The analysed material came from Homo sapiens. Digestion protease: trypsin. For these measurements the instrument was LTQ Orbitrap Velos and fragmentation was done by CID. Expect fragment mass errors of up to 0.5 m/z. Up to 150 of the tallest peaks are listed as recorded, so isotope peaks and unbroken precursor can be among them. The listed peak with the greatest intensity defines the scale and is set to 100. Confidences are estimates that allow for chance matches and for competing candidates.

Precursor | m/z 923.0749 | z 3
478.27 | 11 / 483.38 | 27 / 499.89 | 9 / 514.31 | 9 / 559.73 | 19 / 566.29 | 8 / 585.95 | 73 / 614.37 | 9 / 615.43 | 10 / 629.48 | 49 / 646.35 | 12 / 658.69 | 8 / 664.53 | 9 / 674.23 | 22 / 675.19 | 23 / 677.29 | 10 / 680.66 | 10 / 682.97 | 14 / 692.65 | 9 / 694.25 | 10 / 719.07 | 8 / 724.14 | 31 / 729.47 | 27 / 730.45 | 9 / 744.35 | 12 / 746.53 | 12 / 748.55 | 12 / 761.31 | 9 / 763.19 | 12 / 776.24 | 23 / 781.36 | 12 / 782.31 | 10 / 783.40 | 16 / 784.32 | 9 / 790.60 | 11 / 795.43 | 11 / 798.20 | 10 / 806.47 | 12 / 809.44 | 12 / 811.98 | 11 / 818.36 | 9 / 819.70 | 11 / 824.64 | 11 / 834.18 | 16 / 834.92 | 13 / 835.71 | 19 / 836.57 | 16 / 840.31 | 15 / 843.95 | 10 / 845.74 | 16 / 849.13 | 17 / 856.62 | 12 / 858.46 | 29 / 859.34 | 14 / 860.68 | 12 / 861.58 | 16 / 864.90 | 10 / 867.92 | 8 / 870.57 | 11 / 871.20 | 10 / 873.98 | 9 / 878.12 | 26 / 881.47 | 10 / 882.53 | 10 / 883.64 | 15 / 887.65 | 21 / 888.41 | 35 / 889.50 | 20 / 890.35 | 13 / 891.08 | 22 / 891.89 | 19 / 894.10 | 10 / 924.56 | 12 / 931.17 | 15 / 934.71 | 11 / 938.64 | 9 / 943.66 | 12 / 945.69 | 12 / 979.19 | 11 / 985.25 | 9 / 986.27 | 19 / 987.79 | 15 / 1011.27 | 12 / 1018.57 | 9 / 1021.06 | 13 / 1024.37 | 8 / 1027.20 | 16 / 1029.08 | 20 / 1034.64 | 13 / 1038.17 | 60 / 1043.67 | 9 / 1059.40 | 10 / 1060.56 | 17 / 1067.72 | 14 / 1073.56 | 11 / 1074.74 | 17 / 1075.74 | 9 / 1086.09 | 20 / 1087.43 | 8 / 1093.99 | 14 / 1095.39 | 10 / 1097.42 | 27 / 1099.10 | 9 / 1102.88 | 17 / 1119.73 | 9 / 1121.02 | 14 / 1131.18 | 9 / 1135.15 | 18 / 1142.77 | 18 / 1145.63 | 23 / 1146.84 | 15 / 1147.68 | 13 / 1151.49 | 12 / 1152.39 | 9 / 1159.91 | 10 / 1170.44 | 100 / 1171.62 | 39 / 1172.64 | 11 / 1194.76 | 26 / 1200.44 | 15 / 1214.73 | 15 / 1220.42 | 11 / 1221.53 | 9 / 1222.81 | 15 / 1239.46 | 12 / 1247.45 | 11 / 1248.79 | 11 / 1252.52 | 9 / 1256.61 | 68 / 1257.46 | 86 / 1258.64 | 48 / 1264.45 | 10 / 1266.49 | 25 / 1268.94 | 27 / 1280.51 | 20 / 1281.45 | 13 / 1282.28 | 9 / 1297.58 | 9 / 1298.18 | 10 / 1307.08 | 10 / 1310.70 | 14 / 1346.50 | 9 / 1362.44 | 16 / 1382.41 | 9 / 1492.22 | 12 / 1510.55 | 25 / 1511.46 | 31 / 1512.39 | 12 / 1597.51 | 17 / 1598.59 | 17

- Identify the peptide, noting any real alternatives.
  DVM(+15.99)SDETNNEETESPSQEFVNITK(+8.01) (prob. 0.99)

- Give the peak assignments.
  483.38 = y4, 585.95 = y10²⁺, 629.48 = y11²⁺, 729.47 = y6, 730.45 = y6 iso1, 744.35 = y13²⁺, 858.46 = y7, 859.34 = y7 iso1, 1038.17 = y18²⁺, 1073.56 = y9, 1151.49 = b10, 1152.39 = b10 iso1, 1170.44 = y10, 1171.62 = y10 iso1, 1256.61 = b22²⁺, 1257.46 = y11, 1258.64 = y11 iso1, 1280.51 = b11, 1281.45 = b11 iso1, 1307.08 = b23²⁺, 1510.55 = b13, 1597.51 = b14, 1598.59 = b14 iso1

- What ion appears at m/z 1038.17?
  The signal at m/z 1038.17 is annotated y18²⁺: the last 18 residues (TNNEETESPSQEFVNITK), charge 2+.

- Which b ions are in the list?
  b10, b11, b13, b14, b22 and b23.

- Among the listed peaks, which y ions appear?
  y4, y6, y7, y9, y10, y11, y13 and y18.